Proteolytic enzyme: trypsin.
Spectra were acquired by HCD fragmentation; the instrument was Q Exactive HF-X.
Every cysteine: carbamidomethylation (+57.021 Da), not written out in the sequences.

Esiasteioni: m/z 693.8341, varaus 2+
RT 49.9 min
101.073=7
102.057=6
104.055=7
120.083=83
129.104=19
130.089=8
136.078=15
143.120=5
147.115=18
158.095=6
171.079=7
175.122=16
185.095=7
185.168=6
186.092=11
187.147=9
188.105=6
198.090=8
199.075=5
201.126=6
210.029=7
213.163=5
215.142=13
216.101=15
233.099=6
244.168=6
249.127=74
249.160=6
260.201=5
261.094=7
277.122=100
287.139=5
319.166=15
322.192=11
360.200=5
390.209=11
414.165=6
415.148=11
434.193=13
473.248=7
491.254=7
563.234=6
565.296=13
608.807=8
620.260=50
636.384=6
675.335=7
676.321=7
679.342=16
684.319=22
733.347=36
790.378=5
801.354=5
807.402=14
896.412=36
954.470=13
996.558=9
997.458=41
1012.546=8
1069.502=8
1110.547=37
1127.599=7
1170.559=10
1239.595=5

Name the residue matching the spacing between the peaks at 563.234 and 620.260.
Observed difference: 57.026. Matching residue: glycine (G). Residue mass: 57.021.

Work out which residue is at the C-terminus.
K (lysine).

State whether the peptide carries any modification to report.
None to report.

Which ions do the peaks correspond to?
  147.115 y1
  319.166 y3
  434.193 y4
  563.234 y5
  620.260 y6
  733.347 y7
  896.412 y8
  997.458 y9
  1110.547 y10
  1239.595 y11
  277.122 b2
  390.209 b3
  491.254 b4
  129.104 y1-H2O
  130.089 y1-NH3
  473.248 b4-H2O
  249.127 a2
  187.147 int LT-CO
  215.142 int LT
  102.057 E immonium
  120.083 F immonium
  136.078 Y immonium

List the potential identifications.
* FELTYIGEDGDK (firm)